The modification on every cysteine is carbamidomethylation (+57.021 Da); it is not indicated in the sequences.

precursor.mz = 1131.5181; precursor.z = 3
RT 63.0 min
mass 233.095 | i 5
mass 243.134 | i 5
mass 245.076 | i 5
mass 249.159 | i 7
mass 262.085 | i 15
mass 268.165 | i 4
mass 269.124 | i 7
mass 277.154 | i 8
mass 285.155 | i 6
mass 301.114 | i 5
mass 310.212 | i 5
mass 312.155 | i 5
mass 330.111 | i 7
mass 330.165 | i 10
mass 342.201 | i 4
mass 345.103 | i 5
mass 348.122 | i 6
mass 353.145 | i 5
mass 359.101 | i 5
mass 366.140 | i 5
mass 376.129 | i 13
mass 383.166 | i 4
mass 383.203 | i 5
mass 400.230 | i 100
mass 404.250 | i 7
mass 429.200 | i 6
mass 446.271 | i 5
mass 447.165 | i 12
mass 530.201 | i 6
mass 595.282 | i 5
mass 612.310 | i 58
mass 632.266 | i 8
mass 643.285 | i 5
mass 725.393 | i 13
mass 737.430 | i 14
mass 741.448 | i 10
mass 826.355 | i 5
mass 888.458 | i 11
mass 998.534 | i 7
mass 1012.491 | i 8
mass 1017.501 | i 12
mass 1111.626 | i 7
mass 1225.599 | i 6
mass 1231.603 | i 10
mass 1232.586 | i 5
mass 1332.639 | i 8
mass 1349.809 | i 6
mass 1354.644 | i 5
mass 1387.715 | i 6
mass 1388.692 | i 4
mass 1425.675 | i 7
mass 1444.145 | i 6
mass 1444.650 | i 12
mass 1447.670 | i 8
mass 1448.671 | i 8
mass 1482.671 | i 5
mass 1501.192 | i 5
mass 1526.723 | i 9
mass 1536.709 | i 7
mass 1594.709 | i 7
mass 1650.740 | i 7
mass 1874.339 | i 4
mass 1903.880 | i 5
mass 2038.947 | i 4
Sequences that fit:
#1 ALEDPNGEWGDKIMELM(ox)DTVDEYIPDPQR	80%
#2 ALEDPNGEWGDKIM(ox)ELMDTVDEYIPDPQR	5%
The peaks do not settle the modification site.
Protein: Elongation factor Tu (tuf, C7GG86)
Residues: 177-205
Annotated peaks under the best match:
  400.230 y3
  612.310 y5
  725.393 y6
  888.458 y7
  1017.501 y8
  1231.603 y10
  1332.639 y11
  1447.670 y12
  1594.709 y13
  1482.671 y25^2
  429.200 b4
  826.355 b8
  1425.675 b13
  383.203 y3-17
  595.282 y5-17
  1903.880 y16-64
  243.134 internal LE
  245.076 internal ED
  249.159 internal YI-28
  269.124 internal PNG
  277.154 internal YI
  301.114 internal NGE
  1448.671 y12 13C

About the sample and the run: Sampled organism(s): Roseburia intestinalis L1-82. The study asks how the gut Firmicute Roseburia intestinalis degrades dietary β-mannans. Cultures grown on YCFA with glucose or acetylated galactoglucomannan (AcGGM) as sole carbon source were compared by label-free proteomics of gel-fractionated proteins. Sample details: strain: L1-82; genome: PRJNA30005; medium: YCFA with 0.5% glucose; time: mid-exponential phase. For digestion, trypsin was used. Fragmentation: HCD; instrument: Q Exactive.